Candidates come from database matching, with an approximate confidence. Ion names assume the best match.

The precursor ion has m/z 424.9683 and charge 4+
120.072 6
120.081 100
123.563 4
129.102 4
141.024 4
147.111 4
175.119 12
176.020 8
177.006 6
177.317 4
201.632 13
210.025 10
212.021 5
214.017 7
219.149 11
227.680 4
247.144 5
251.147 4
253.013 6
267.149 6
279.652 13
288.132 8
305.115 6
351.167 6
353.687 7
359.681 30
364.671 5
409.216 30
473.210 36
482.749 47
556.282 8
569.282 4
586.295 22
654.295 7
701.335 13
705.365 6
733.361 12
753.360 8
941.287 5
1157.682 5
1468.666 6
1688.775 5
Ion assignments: 120.081 -> imm. F; 175.119 -> y_1; 201.632 -> y_3^2; 219.149 -> int(FV-CO); 247.144 -> int(FV); 351.167 -> y_6-NH3^2; 359.681 -> y_6^2; 409.216 -> y_7^2; 473.210 -> b_5; 482.749 -> y_8^2; 556.282 -> y_9^2; 586.295 -> b_6; 701.335 -> y_6-NH3; 705.365 -> a_7; 733.361 -> b_7; 753.360 -> b_14-NH3^2
Peptide candidates:
1. SGRGDLFFVNSDARR | 0.99
PTMs: none; Monoisotopic mass: 1695.8441 Da; Backbone bonds with an ion: 7 of 14; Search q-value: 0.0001; Precursor neutral mass: 1695.844 Da; Order not shown by the fragments: S1-D5, N10-D12, A13-R14

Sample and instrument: The study covers Leishmania tarentolae and Trypanosoma cruzi cruzi. The proteins underwent trypsin digestion. Note that the instrument was Q Exactive.